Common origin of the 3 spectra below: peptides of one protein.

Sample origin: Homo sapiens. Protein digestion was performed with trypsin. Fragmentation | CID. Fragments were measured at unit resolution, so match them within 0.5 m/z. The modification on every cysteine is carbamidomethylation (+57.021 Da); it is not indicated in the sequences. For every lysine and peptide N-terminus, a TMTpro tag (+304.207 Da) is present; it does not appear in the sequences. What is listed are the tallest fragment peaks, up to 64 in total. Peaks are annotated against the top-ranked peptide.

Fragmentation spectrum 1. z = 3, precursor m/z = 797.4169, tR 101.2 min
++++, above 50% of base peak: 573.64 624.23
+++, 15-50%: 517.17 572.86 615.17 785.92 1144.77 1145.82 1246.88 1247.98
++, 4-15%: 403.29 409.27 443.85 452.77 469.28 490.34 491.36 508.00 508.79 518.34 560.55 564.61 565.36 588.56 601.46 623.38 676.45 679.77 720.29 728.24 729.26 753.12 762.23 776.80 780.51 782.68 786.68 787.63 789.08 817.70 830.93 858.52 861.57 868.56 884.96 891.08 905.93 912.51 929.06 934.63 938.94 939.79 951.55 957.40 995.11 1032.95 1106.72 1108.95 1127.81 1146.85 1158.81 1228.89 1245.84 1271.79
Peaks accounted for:
490.34,y4
676.45,y5
934.63,y7
1144.77,y9
572.86,y9^2
1245.84,y10
623.38,y10^2
588.56,b3
817.70,b5
1032.95,b7
1145.82,b8
1246.88,b9
624.23,b9^2
729.26,b11^2
1108.95,b17^2
560.55,a3
615.17,b9-H2O^2 or y10-NH3^2
491.36,y4 isotope
1146.85,b8 isotope
1247.98,b9 isotope
Best candidate: LVANDSQLTPLEEWSNNR
ID confidence: very high

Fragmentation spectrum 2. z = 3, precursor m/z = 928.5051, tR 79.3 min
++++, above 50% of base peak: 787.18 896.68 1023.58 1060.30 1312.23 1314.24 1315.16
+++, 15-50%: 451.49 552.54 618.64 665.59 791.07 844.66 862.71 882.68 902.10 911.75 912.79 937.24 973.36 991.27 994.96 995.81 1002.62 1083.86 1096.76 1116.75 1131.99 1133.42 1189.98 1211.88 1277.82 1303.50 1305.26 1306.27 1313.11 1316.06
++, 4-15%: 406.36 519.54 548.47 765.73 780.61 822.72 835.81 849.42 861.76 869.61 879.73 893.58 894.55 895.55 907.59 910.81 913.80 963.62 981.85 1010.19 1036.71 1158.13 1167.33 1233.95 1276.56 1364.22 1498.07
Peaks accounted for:
451.49,y1
552.54,y2
665.59,y3
780.61,y4
911.75,y5
787.18,y8^2
844.66,y9^2
902.10,y10^2
1010.19,y12^2
1083.86,y13^2
1133.42,y14^2
1189.98,y15^2
406.36,b1
519.54,b2
618.64,b3
765.73,b4
981.85,b6
1096.76,b7
1211.88,b8
822.72,b9^2
879.73,b10^2
937.24,b11^2
1002.62,b12^2
1060.30,b13^2
1116.75,b14^2
1167.33,b15^2
963.62,b6-H2O
912.79,y5 isotope
Best candidate: TIVFSEDDKNDMDITK
ID confidence: very high

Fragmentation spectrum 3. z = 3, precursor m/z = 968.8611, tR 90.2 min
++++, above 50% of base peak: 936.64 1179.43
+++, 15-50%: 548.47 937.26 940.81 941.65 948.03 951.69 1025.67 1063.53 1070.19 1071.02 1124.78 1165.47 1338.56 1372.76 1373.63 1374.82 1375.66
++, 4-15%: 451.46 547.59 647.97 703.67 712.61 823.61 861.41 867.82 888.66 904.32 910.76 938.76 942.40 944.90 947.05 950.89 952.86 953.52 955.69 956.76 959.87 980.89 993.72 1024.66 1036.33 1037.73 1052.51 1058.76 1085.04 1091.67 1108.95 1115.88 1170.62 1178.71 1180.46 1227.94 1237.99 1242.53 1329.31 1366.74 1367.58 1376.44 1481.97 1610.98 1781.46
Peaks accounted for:
451.46,y1
548.47,y2
980.89,y3
1108.95,y4
712.61,y7^2
1781.46,y10
940.81,y11^2
910.76,b5
1025.67,b6
1124.78,b7
1237.99,b8
1366.74,b9
1481.97,b10
1610.98,b11
1179.43,b15^2
1227.94,b16^2
1367.58,b9 isotope
Best candidate: SNCIMDVLEDESVQKPK
ID confidence: very high

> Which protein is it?
Outer kinetochore KNL1 complex subunit KNL1 (KNL1, Q8NG31).